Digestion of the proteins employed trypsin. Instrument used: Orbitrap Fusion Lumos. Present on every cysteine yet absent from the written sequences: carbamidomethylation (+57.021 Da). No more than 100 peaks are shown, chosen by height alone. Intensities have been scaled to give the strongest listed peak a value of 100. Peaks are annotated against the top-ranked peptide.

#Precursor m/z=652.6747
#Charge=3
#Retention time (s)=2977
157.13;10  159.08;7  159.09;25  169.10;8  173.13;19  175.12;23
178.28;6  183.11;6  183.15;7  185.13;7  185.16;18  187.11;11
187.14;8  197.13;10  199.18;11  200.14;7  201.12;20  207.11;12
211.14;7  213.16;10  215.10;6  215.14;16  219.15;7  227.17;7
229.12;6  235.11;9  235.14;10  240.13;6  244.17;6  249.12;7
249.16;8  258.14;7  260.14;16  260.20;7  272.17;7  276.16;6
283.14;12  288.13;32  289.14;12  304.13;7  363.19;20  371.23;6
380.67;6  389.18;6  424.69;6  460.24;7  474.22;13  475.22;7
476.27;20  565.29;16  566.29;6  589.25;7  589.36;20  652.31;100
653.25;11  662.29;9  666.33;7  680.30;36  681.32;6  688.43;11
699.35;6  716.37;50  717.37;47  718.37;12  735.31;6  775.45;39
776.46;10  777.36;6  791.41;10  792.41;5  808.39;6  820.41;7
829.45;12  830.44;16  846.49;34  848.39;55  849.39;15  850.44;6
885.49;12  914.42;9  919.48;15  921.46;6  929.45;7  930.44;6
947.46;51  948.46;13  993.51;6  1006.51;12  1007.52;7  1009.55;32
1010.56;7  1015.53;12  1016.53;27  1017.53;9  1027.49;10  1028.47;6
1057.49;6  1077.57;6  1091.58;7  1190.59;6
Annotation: 157.13 (a2) | 185.13 (b2) | 258.14 (y2-H2O) | 276.16 (y2) | 283.14 (b5 2+) | 363.19 (y3) | 371.23 (internal ASVI) | 380.67 (b7-NH3 2+) | 389.18 (b7 2+) | 424.69 (b8 2+) | 476.27 (y4) | 589.36 (y5) | 662.29 (b6-H2O) | 680.30 (b6) | 688.43 (y6) | 775.45 (y7) | 776.46 (y7 isotope) | 777.36 (b7) | 820.41 (y15-NH3 2+) | 846.49 (y8) | 848.39 (b8) | 849.39 (b8 isotope) | 929.45 (b9-H2O) | 930.44 (b9-H2O isotope) | 947.46 (b9) | 948.46 (b9 isotope) | 1009.55 (y9) | 1010.56 (y9 isotope) | 1091.58 (y10-NH3)
ID: LADHQDPAVYASVILSEK
ID confidence: 99%
PTMs: none
Molecular formula: C87H138N22O29
Monoisotopic mass: 1955.0000 Da
Precursor mass error: +1.2 ppm
Cleavages seen: 13 of 17
Measured neutral mass: 1955.002 Da